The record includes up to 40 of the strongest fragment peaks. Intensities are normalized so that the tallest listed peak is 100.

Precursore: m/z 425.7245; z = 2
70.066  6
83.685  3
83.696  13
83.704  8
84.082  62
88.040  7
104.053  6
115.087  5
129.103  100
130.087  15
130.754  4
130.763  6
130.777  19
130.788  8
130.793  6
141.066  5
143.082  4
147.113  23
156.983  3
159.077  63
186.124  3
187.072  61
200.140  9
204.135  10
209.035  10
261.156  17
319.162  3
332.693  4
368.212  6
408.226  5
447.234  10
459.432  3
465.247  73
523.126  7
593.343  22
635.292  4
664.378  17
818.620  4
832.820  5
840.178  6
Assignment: DAAKGFGGK
Probability: 99%
Close rivals: none
Monoisotopic mass: 849.4345 Da | Bonds covered: 8 of 8 | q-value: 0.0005 | Species: Homo sapiens
Ion assignments: 129.103 is y1-H2O; 465.247 is y5; 159.077 is a2; 84.082 is K-NH3 immonium; 187.072 is b2; 147.113 is y1; 593.343 is y6; 664.378 is y7; 261.156 is y3; 130.087 is y1-NH3; 204.135 is y2; 200.140 is int AK; 88.040 is a1; 368.212 is y8++; 115.087 is int AA-CO; 408.226 is y4; 143.082 is int AA; 332.693 is y7++; 186.124 is y2-H2O

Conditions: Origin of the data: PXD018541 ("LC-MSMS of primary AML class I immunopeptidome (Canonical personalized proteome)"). The biological material was derived from Homo sapiens. Which protease was used? None; the peptides were measured undigested. Measured on Q Exactive HF.